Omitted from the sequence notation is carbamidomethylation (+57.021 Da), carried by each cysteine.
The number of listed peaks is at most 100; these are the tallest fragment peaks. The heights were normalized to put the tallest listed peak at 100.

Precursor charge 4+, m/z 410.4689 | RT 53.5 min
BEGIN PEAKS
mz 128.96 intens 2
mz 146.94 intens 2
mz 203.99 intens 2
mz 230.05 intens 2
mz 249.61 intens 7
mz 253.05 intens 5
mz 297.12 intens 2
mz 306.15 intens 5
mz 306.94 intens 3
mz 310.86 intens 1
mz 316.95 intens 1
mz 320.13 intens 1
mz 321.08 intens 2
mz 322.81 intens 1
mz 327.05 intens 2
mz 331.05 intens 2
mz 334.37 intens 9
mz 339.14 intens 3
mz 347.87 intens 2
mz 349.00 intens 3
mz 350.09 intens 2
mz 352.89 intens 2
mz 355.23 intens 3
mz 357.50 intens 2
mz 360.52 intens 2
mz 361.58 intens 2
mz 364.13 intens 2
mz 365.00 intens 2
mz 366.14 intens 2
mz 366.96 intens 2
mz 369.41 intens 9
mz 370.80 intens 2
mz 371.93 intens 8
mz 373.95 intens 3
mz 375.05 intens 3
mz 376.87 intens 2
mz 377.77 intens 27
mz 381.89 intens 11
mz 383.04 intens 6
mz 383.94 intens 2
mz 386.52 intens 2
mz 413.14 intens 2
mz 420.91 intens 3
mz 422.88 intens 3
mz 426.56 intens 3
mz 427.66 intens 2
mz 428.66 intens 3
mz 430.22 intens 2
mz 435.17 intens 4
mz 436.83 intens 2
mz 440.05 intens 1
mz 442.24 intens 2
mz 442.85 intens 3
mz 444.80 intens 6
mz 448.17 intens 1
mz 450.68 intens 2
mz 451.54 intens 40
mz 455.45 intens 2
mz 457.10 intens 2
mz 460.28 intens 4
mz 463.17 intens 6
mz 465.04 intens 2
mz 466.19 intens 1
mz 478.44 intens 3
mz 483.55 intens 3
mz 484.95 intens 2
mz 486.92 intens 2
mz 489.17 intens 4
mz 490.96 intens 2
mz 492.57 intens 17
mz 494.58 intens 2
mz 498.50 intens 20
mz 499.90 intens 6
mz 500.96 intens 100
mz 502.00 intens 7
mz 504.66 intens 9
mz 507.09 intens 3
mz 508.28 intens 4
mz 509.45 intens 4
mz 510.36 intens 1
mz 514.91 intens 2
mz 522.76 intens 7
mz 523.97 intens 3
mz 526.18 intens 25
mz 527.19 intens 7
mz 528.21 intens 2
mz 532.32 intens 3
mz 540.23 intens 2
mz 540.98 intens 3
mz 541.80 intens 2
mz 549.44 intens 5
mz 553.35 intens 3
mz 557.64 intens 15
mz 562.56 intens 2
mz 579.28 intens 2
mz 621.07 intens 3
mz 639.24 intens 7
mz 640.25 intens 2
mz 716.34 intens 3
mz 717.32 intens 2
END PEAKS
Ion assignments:
mz,ion
553.35,y4
716.34,y5
451.54,y7^2
500.96,y8^2
334.37,y8^3
557.64,y9^2
371.93,y9^3
253.05,b2
413.14,b3
526.18,b4
639.24,b5
369.41,b6^2
498.50,b12^3
527.19,b4 iso1
640.25,b5 iso1
Interpretation: DHCIIVGKYLRHQ
Probability correct: 0.99
Mods: only the fixed ones
Chemical formula: C72H115N23O19S
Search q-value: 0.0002
Protein match: rRNA 2'-O-methyltransferase fibrillarin (fib1, P35551)
Protein positions: 293-305
Measured neutral mass: 1637.846 Da
Order not fixed by the main ion series: D1-H2, G7-K8, L10-H12

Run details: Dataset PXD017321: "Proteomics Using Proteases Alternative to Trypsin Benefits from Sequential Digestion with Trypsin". Source species: Schizosaccharomyces pombe OY26. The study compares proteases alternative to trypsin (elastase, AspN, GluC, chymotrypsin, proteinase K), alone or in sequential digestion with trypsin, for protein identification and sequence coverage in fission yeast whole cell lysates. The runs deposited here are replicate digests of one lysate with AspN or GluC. Conditions of this sample: strain: oy26; material: whole cell lysate; extract: in-gel digest with AspN. The digest was prepared with Asp-N. For these measurements the instrument was LTQ Orbitrap Elite and fragmentation was done by CID. MS2 resolution: low (0.5 m/z tolerance).